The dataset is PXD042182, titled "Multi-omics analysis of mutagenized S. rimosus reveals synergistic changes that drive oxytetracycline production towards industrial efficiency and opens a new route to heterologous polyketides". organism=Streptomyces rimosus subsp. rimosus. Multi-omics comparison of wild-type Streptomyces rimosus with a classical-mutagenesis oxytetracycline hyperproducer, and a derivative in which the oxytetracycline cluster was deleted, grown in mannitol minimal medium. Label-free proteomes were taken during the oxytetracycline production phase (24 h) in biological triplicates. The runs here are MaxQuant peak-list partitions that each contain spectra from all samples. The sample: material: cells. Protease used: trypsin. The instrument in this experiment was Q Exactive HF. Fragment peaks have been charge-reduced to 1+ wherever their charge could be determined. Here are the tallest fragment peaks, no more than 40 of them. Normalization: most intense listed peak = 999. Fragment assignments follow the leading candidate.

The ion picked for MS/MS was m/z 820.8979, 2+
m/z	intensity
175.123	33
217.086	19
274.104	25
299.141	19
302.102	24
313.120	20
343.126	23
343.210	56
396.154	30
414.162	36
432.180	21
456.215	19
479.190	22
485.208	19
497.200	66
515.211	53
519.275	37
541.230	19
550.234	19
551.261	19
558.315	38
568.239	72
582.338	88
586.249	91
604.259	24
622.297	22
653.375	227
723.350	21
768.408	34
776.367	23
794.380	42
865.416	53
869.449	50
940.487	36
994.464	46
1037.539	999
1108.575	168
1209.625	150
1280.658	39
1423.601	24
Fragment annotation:
| m/z | ion |
|---|---|
| 343.210 | y3 |
| 582.338 | y6 |
| 653.375 | y7 |
| 768.408 | y8 |
| 869.449 | y9 |
| 940.487 | y10 |
| 1037.539 | y11 |
| 519.275 | y11++ |
| 1108.575 | y12 |
| 1209.625 | y13 |
| 1280.658 | y14 |
| 274.104 | b3 |
| 604.259 | b7 |
| 343.126 | b4-H2O |
| 414.162 | b5-H2O |
| 515.211 | b6-H2O |
| 586.249 | b7-H2O |
Suggested sequence: TDGSATAPATDAPAAPAR
Est. probability: 99%
Modifications: none
Chemical formula: C67H109N21O27
Theoretical neutral mass: 1639.7802 Da
Intensity explained: 76%
Bonds covered: 11 of 17
Protein's organism: Streptomyces rimosus
Neutral mass: 1639.781 Da